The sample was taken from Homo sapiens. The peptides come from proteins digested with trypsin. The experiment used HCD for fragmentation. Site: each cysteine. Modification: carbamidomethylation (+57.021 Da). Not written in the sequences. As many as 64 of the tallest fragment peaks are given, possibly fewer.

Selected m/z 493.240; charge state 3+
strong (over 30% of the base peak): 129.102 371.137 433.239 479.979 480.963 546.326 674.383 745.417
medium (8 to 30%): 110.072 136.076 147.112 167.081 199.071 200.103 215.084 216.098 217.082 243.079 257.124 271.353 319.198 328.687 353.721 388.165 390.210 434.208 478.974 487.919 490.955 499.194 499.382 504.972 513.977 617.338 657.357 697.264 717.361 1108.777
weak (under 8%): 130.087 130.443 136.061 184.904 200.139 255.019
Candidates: {"EMQQSEAQINTAK": 0.90}
Molecular formula: C59H100N18O24S
Protein: Probable ATP-dependent RNA helicase DDX27 (DDX27, Q96GQ7)
Residues: 591-603
Observed mass: 1476.698 Da
Residues the ladder does not order: E1-E6, T11-A12
What each peak is: 129.10 (y1-H2O), 130.09 (y1-NH3), 147.11 (y1), 199.07 (int. SE-H2O), 200.10 (int. AQ), 200.14 (y2-H2O), 216.10 (int. QS), 217.08 (int. SE), 243.08 (b2-H2O), 257.12 (int. QQ), 319.20 (y3), 328.69 (y6-H2O++), 371.14 (b3-H2O), 388.17 (int. MQQ), 433.24 (y4), 499.19 (b4-H2O), 546.33 (y5), 657.36 (y6-NH3), 674.38 (y6), 745.42 (y7)